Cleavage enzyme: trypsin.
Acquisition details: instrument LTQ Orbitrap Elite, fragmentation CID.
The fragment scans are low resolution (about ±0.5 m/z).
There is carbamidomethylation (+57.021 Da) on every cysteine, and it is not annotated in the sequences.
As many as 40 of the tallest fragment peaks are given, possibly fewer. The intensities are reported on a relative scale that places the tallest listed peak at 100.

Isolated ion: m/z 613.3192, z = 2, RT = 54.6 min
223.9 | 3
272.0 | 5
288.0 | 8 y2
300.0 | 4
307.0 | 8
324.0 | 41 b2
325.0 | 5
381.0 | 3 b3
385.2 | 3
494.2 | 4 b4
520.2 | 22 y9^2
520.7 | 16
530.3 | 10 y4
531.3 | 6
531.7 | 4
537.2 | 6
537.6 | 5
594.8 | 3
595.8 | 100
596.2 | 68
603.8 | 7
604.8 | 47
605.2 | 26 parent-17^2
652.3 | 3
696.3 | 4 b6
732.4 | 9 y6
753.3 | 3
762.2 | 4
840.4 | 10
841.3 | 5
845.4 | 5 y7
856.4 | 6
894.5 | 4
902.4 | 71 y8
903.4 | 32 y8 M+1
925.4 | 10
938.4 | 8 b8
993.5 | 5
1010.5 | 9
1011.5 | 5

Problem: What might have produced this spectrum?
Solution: WHGLSDIELR - 99%

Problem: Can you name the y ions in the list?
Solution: y2, y4, y6, y7, y8 and y9.

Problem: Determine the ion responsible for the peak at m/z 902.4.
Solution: The ion observed at m/z 902.4 is y8. It represents the last 8 residues (GLSDIELR), charge 1+.

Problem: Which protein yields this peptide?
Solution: Lysine--tRNA ligase (lysS, B5ZQW5, Rhizobium leguminosarum), residues 148 to 157; number of other genes with the same peptide: 1.

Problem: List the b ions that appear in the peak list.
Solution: b2, b3, b4, b6 and b8.